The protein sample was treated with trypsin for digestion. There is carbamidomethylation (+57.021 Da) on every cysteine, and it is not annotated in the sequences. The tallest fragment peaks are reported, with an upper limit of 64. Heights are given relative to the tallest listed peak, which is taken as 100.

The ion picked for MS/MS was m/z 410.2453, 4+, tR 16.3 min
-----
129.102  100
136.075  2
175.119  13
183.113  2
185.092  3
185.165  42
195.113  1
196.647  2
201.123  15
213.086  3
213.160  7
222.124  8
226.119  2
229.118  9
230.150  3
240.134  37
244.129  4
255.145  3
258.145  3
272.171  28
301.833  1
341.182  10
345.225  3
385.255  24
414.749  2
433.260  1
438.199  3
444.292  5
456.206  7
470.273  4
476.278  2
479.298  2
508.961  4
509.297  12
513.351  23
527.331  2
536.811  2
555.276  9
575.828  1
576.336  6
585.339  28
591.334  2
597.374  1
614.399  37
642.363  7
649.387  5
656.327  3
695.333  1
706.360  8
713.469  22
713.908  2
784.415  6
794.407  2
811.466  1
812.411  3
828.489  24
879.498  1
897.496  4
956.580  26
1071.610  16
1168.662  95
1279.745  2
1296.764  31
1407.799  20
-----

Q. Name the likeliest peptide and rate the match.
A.
* LVEKPDKDVTKLPR, probability 99%

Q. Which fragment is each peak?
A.
1168.662  y10
185.165  a2
614.399  y5
240.134  internal-EK-18
1296.764  y11
272.171  y2
956.580  y8
385.255  y3
828.489  y7
513.351  y4
713.469  y6
1407.799  y12-18
1071.610  y9
201.123  internal-VT
175.119  y1
341.182  internal-KPD
229.118  internal-VE
555.276  internal-PDKDV
213.160  b2
456.206  internal-PDKD
508.961  y13^3
244.129  internal-DK
656.327  internal-PDKDVT
213.086  internal-PD
255.145  y2-17
258.145  internal-EK
185.092  internal-PD-28
230.150  internal-TK
1279.745  y11-17
183.113  internal-VT-18
414.749  y7^2
811.466  y7-17
575.828  y10-18^2
597.374  y5-17

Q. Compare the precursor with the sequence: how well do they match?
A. With a calculated m/z of 410.2451, the error comes to +0.5 ppm.

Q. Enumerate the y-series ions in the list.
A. y1, y2, y3, y4, y5, y6, y7, y8, y9, y10, y11 and y13.

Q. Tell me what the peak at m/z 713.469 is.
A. m/z 713.469 is assigned as y6, that is, the last 6 residues (VTKLPR), charge 1+.